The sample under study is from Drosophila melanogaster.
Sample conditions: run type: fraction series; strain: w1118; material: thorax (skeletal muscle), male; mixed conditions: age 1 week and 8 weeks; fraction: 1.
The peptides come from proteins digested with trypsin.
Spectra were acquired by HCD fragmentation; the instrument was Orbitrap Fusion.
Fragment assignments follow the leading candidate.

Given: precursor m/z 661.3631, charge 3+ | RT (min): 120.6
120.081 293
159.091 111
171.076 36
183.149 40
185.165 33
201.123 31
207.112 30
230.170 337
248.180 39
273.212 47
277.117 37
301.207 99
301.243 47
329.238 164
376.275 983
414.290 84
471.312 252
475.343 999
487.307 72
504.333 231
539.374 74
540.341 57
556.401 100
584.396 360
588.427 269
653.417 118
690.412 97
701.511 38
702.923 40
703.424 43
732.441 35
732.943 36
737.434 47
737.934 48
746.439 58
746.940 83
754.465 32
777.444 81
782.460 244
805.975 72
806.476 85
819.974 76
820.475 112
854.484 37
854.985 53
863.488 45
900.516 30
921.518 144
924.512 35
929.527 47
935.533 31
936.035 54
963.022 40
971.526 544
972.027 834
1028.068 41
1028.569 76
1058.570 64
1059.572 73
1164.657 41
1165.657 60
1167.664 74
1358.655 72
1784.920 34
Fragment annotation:
y1	376.28
y2	504.33
y3	690.41
y4	777.44
y5	924.51
b1	329.24
b3	539.37
b4	653.42
b5	782.46
b6	929.53
b7	1058.57
y2-NH3	487.31
a1	301.24
a5	754.47
Imm-F	120.08
Imm-W	159.09
tag ion	230.17
b7 M+1	1059.57
Candidates, best first:
1) [TMT6plex]-VPLNEFEFSWQK[TMT6plex] - 99%
Elemental formula: C89[13C]8H142N18[15N]2O24
Monoisotopic mass: 1981.0715 Da
Share of listed intensity explained: 36%
Protein match: Probable ATP-dependent RNA helicase pitchoune (pit, Q9VD51)
Protein's organism: Drosophila melanogaster
Residues the ladder does not order: P2-L3